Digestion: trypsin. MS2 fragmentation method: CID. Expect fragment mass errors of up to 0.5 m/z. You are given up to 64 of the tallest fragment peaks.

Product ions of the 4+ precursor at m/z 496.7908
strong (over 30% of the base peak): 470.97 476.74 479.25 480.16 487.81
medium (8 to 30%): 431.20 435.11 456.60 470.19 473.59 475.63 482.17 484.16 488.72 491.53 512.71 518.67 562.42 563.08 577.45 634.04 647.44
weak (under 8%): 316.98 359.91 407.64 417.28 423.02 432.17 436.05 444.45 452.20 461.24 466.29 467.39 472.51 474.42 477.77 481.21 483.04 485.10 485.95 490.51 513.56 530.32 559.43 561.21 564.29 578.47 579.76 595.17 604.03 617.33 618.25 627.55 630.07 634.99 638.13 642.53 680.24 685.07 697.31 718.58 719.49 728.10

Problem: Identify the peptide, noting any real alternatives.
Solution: SRVNRLSVLGAITSVQQR, probability 99%

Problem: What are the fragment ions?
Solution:
mz,ion
431.20,y3
634.04,b12²⁺
577.45,b11²⁺ or y11-H2O²⁺
530.32,y4
432.17,y3 M+1
617.33,y5

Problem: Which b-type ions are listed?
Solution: b12.

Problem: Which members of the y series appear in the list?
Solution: y3, y4 and y5.

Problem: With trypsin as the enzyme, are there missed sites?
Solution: Yes, 2: after R2 and R5.